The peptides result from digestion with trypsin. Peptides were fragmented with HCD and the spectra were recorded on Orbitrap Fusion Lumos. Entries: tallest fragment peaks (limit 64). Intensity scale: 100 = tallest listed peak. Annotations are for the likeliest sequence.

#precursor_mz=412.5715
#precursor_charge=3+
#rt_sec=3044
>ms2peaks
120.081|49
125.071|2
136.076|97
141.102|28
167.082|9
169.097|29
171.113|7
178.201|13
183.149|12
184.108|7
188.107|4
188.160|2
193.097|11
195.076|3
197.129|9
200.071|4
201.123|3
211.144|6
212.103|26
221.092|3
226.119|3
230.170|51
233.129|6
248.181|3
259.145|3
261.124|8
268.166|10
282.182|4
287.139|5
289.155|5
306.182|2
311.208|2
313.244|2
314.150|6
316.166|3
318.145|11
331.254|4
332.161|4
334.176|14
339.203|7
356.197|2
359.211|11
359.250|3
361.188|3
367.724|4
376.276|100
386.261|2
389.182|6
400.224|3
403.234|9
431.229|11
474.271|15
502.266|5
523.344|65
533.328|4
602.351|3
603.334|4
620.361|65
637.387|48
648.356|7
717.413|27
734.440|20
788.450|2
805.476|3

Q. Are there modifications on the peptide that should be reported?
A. Yes. To report: a TMT 6/10/11-plex tag on K9.

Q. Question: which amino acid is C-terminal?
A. K (lysine).

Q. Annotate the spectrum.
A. 376.276 (y1), 523.344 (y2), 637.387 (y3), 734.440 (y4), 367.724 (y4++), 805.476 (y5), 171.113 (b2), 334.176 (b3), 431.229 (b4), 502.266 (b5), 359.250 (y1-NH3), 620.361 (y3-NH3), 717.413 (y4-NH3), 359.211 (y4-NH3++), 788.450 (y5-NH3), 316.166 (b3-H2O), 306.182 (a3), 403.234 (a4), 474.271 (a5), 141.102 (int(PA-CO)), 169.097 (int(PA)), 184.108 (int(PN-CO)), 193.097 (int(GY-CO)), 212.103 (int(PN)), 221.092 (int(GY)), 233.129 (int(YP-CO)), 261.124 (int(YP)), 318.145 (int(GYP)), 332.161 (int(YPA)), 389.182 (int(GYPA)), 120.081 (immonium F), 136.076 (immonium Y), 230.170 (intact tag)

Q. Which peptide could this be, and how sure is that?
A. IGYPAPNFK(tmt) - 0.99

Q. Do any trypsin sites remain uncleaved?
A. There are none.

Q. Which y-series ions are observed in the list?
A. y1, y2, y3, y4 and y5.